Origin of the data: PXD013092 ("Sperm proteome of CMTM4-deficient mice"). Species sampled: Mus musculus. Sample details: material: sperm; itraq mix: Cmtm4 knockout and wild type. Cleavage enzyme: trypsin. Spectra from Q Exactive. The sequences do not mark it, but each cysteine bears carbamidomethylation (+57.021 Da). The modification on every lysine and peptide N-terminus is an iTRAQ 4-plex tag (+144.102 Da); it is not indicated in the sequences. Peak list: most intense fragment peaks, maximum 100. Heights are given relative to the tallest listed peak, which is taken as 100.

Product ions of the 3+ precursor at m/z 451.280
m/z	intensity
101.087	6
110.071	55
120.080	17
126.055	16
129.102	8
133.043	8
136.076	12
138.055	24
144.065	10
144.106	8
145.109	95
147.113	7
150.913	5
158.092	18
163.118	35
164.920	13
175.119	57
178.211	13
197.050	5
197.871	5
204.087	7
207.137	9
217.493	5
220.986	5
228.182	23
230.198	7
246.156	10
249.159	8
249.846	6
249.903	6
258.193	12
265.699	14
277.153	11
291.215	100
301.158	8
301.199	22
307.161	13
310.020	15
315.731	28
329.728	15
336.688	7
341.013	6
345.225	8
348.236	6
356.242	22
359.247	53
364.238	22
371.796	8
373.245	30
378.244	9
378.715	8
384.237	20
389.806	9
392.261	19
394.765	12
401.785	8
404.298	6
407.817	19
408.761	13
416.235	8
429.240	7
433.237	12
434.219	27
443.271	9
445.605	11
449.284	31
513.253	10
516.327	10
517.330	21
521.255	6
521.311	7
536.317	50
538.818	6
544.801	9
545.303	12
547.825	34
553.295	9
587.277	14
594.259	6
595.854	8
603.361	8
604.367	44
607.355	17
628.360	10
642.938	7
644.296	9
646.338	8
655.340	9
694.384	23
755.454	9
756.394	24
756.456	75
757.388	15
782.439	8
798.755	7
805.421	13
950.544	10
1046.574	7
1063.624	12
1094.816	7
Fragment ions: 145.11: whole tag, 230.20: a1, 258.19: b1, 265.70: b2^2, 291.22: y1, 329.73: b3^2, 364.24: b4-18^2, 373.25: b4^2, 392.26: y2, 408.76: b5^2, 443.27: b6-18^2, 445.61: precursor-17^3, 449.28: y3, 536.32: y4, 538.82: y8-18^2, 547.83: y8^2, 607.36: y5, 694.38: y6, 805.42: y7-17
Peptide: IKQSASGTK, 99%
Chemical formula: C50[13C]9H106N15[15N]3O17 | Calculated mass: 1350.8196 Da | Bonds covered: 8 of 8 | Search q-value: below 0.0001